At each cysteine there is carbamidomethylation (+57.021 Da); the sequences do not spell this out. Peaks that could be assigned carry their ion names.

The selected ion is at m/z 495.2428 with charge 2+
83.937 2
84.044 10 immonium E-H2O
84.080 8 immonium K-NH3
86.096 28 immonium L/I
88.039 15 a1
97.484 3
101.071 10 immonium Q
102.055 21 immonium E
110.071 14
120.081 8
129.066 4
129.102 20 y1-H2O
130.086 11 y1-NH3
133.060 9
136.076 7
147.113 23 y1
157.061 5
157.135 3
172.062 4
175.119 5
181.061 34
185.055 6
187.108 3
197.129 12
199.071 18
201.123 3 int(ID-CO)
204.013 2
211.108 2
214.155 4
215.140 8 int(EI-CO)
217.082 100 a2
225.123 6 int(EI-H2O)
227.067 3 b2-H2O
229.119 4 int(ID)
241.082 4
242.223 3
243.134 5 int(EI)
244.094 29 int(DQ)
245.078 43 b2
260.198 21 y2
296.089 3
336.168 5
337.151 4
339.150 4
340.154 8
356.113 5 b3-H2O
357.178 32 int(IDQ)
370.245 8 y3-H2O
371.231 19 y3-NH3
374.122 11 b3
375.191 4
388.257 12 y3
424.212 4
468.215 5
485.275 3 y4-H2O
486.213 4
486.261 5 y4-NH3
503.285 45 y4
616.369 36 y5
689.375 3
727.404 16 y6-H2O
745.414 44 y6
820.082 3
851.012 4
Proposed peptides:
1. DEEIDQLK [low, 50%]
2. DEELDQLK [low, 50%]
The I/L forms fit the peaks equally well.

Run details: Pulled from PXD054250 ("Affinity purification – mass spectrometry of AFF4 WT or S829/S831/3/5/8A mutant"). The origin of the sample is Homo sapiens. Proteolysis: trypsin. The experiment used Orbitrap Fusion Lumos as its mass spectrometer. The software merged each recognised isotope cluster into one peak at charge 1.